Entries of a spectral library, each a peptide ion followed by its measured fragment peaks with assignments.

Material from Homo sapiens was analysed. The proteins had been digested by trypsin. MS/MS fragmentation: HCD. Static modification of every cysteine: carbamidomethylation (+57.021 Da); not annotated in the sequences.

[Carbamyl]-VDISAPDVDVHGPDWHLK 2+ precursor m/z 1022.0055
852.436 : 100 y7
258.108 : 100 b2
1514.737 : 81 y13
440.213 : 79 b4-H2O
989.494 : 74 y8
371.192 : 70 b3
757.872 : 53 y13^2
343.197 : 50 a3
427.183 : 42 internal-PDVD
1088.562 : 42 y9
583.334 : 41 y4
110.071 : 41 imm H
143.081 : 41 b1
298.139 : 36 internal-DIS-H2O
115.087 : 35 a1
201.123 : 33 internal-IS
213.086 : 32 internal-PD
706.330 : 31
397.255 : 30 y3
1203.589 : 30 y10
215.102 : 29 internal-DV
694.319 : 27
795.418 : 25 y6
932.407 : 25
593.247 : 23
316.151 : 23 internal-DIS
458.226 : 23 b4
1118.481 : 21
720.332 : 20
397.207 : 20
1255.552 : 19
229.118 : 19 internal-DI
1090.499 : 18
526.249 : 18 internal-PDVDV
1672.798 : 18 y15
129.102 : 18 y1-H2O
663.311 : 17 internal-PDVDVH
136.076 : 16
447.237 : 15
251.148 : 15 internal-HL
1302.653 : 15 y11
635.318 : 13
260.197 : 13 y2
614.285 : 13
369.176 : 13
511.248 : 12 b5-H2O
807.397 : 12
183.113 : 12 internal-IS-H2O
407.168 : 11 internal-HGPD
166.704 : 11
1489.542 : 11
296.150 : 11 internal-WH-CO
565.254 : 11
1003.451 : 10
1694.935 : 10
324.144 : 10 internal-WH
1752.485 : 10
1417.686 : 10 y12
120.081 : 10
147.113 : 10 y1
254.149 : 10
1808.895 : 9
173.129 : 9 internal-IS-CO
857.716 : 9
Conf.: 99%

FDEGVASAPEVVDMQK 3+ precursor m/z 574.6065
719.378 : 100 y6
945.471 : 98 y8
620.307 : 83 y5
227.103 : 66 internal-PE
521.241 : 55 y4
350.983 : 55
473.241 : 51 y8^2
688.292 : 47 b7-H2O
848.421 : 41 y7
199.108 : 39 internal-PE-CO
406.211 : 33 y3
120.081 : 28 imm F
326.172 : 28 internal-PEV
759.333 : 28 b8-H2O
263.103 : 25 b2
777.345 : 25 b8
548.237 : 24 b5
147.113 : 24 y1
589.227 : 22
129.102 : 17 y1-H2O
302.099 : 17 internal-DEG
540.267 : 17 internal-PEVVD
685.425 : 16
391.059 : 16
1003.433 : 16 b10
352.978 : 14
617.259 : 14
706.305 : 9 b7
472.208 : 9
339.167 : 9
240.135 : 8
787.470 : 8
136.076 : 8
268.129 : 8 internal-EGV-H2O
425.243 : 7 internal-PEVV
233.129 : 7
449.164 : 7 b4
235.108 : 7 a2
286.141 : 7 internal-EGV
660.290 : 6
261.126 : 6 y4^2
217.097 : 6
619.270 : 6 b6
275.172 : 6 y2
408.188 : 6
572.198 : 6
130.087 : 5 y1-NH3
949.491 : 5
643.279 : 5
1692.437 : 5
1145.089 : 5
887.525 : 5
271.108 : 5
298.139 : 5 internal-APE
187.072 : 5 internal-EG
454.935 : 5
612.272 : 5
426.196 : 5
530.225 : 5 b5-H2O
401.168 : 5 internal-DEGV
184.976 : 4
201.123 : 4
258.145 : 4 y2-NH3
357.178 : 4 internal-EGVA
Conf.: 99%